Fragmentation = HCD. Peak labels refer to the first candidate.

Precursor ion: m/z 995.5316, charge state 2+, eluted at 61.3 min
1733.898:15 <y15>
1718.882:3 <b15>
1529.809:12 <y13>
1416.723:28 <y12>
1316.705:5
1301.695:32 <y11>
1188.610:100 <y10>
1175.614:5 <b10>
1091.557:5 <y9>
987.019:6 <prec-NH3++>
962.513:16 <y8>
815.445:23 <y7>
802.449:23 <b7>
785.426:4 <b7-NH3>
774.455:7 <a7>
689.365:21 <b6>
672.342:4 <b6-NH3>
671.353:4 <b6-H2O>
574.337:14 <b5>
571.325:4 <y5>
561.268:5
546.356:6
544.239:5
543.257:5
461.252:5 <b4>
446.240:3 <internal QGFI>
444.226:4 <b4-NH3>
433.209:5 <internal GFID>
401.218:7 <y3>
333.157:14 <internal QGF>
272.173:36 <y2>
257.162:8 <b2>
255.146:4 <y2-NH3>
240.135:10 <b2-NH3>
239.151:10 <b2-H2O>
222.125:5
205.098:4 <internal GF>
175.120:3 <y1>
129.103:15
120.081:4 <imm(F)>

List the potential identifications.
KQGFIDLPEFPFGLEPR [0.99]

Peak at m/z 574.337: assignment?
m/z 574.337 corresponds to b5, i.e. the first 5 residues (KQGFI), charge 1+.

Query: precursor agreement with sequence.
Computed m/z 995.5253, giving +6.4 ppm error.

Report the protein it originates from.
Betaine--homocysteine S-methyltransferase 1 (BHMT, Q93088), residues 258 to 274.

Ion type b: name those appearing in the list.
b2, b4, b5, b6, b7, b10 and b15.